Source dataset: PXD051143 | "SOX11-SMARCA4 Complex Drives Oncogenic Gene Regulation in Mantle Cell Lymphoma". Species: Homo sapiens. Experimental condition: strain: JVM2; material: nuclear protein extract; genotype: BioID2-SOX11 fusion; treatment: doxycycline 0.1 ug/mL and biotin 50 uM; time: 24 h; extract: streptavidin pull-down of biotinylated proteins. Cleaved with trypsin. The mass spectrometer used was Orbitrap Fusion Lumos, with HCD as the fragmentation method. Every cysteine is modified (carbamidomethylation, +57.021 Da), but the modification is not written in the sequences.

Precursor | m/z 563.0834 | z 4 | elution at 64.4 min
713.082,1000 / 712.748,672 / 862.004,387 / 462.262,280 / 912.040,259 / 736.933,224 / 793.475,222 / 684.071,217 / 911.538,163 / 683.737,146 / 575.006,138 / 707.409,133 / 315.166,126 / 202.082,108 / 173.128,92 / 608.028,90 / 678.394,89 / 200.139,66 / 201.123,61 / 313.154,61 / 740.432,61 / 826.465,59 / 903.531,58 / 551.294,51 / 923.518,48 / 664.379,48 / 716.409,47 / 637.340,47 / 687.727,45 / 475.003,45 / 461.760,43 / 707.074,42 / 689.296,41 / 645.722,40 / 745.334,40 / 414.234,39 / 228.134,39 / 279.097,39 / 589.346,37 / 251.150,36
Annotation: 173.128 = a2 | 200.139 = internal-NI-CO | 201.123 = b2 | 202.082 = internal-SN | 228.134 = internal-NI | 251.150 = internal-HI | 315.166 = b3 | 414.234 = internal-SNIV | 575.006 = y15^3 | 608.028 = y16^3 | 645.722 = y17^3 | 664.379 = b6 | 683.737 = y18^3 | 684.071 = y18^3 isotope | 712.748 = y19^3 | 713.082 = y19^3 isotope | 736.933 = y13^2 | 793.475 = y14^2 | 862.004 = y15^2 | 903.531 = y8 | 911.538 = y16^2 | 912.040 = y16^2 isotope
Candidate peptides:
#1 ISNIVHISNLVRPFTLGQLK - 0.90
Share of listed intensity explained: 78%
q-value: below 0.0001
From protein: Apoptotic chromatin condensation inducer in the nucleus (ACIN1, Q9UKV3)
Location: 1010-1029